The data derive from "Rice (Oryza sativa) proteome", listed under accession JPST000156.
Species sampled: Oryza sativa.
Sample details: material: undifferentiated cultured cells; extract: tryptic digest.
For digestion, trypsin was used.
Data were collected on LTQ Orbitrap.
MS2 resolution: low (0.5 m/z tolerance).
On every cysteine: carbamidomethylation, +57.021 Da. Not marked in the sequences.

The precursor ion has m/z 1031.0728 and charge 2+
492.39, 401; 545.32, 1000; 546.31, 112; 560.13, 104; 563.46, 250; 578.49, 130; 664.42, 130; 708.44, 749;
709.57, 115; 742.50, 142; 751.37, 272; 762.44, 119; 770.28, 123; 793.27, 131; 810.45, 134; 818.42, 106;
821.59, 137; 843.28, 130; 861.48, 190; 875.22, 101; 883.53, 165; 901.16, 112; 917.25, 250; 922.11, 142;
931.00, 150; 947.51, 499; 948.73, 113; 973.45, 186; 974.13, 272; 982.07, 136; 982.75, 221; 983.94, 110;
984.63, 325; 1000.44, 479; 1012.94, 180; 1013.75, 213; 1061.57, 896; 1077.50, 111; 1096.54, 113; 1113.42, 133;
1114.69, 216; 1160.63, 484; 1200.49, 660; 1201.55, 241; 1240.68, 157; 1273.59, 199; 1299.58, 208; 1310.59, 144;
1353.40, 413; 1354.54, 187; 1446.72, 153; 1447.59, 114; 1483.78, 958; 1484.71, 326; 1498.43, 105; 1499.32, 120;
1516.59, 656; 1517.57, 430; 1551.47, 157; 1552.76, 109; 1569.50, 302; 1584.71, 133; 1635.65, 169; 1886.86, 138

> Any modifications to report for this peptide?
None.

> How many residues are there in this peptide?
Its length is 19 residues.

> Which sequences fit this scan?
SLIYTPLLVNPVSTAPYGR (prob. 99%)

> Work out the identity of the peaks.
492.39: y4; 545.32: y5-H2O; 546.31: y5-H2O isotope; 560.13: b5-H2O; 563.46: y5; 578.49: b5; 664.42: y6; 742.50: y14++; 751.37: y7; 770.28: b7-H2O; 793.27: y15++; 883.53: b8-H2O; 931.00: y17++; 947.51: y9; 982.75: b9-H2O; 983.94: b9-H2O isotope; 1000.44: b9; 1061.57: y10; 1096.54: b10-H2O; 1114.69: b10; 1160.63: y11; 1273.59: y12; 1310.59: b12; 1483.78: y14; 1484.71: y14 isotope; 1552.76: b15-NH3; 1584.71: y15; 1886.86: b18

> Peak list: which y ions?
y4, y5, y6, y7, y9, y10, y11, y12, y14, y15 and y17.

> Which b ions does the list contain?
b5, b9, b10, b12 and b18.

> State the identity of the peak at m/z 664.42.
The peak at m/z 664.42 is y6: the last 6 residues (TAPYGR), charge 1+.